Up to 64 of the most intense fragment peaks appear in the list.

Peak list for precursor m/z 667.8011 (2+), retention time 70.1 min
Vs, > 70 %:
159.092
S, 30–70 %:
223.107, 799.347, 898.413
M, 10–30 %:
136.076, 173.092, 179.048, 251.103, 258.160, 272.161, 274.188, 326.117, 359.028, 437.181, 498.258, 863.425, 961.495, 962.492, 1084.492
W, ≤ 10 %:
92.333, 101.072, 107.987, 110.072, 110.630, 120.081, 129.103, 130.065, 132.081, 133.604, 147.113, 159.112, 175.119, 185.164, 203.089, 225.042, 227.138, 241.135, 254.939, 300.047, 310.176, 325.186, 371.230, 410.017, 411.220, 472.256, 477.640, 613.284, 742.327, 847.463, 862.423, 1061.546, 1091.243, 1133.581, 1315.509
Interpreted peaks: 147.11 (y1), 310.18 (y2), 411.22 (y3), 498.26 (y4), 613.28 (y5), 742.33 (y6), 799.35 (y7), 898.41 (y8), 1084.49 (y9), 251.10 (b2), 437.18 (b3), 129.10 (y1-H2O), 223.11 (a2), 136.08 (Y immonium), 159.09 (W immonium)
Call: SYWVGEDSTYK
Estimated confidence: firm, 99%
Could also be: none
Mods: none
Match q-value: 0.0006
Organism: Mus musculus
Termini: one end was not made by the enzyme

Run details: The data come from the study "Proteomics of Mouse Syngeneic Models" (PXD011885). The analysed material came from Mus musculus. Ten commonly used mouse syngeneic tumor models were characterised by proteomics, alongside genomics and transcriptomics, to compare them with human tumors for immuno-oncology model selection. Cells grown in vitro and tumors grown in immunocompetent strain-matched mice were split into membrane-enriched and soluble fractions. These runs are membrane fractions, one per model. Lysis in 100 mM sodium carbonate; 20,000 g pellet as membrane fraction solubilised in RIPA; FASP digestion with trypsin/LysC; nano-LC C18 EASY-Spray column on Q Exactive, label-free (LFQ). Conditions of this sample: strain: LLCsr; tumor type: lung cancer; extract: membrane-enriched fraction. The digest was prepared with trypsin. Mass spectrometer: Q Exactive. Fragmentation method: HCD.